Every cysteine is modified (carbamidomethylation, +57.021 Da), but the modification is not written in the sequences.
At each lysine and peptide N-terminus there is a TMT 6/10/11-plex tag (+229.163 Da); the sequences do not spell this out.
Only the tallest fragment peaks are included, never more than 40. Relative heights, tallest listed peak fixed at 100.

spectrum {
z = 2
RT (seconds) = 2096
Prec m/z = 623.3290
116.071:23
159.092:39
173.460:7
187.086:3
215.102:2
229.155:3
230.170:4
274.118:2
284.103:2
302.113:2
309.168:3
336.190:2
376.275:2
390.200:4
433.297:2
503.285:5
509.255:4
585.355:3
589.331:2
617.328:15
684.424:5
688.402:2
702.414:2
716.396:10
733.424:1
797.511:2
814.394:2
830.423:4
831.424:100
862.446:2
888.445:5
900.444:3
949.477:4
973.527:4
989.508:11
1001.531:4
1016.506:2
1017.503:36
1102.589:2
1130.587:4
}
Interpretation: CLNVDWIP
Assignment confidence: 99%
Mass error: +0.7 ppm | Protein: Prolyl endopeptidase (PREP, P48147) | Protein positions: 703-710 | Neutral mass: 1244.643 Da
Interpreted peaks: y1 (116.071), y2 (229.155), b1 (390.200), b2 (503.285), b3 (617.328), b4 (716.396), b5 (831.424), b6 (1017.503), b7 (1130.587), b5-NH3 (814.394), a3 (589.331), a4 (688.402), a6 (989.508), a7 (1102.589), int VD (215.102), int DW-CO (274.118), int DW (302.113), imm. W (159.092), tag ion (230.170)

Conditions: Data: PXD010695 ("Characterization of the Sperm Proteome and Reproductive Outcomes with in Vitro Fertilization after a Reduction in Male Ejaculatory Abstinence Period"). This sample is of Homo sapiens origin. Digest: trypsin. Data were collected with HCD fragmentation on Orbitrap Fusion.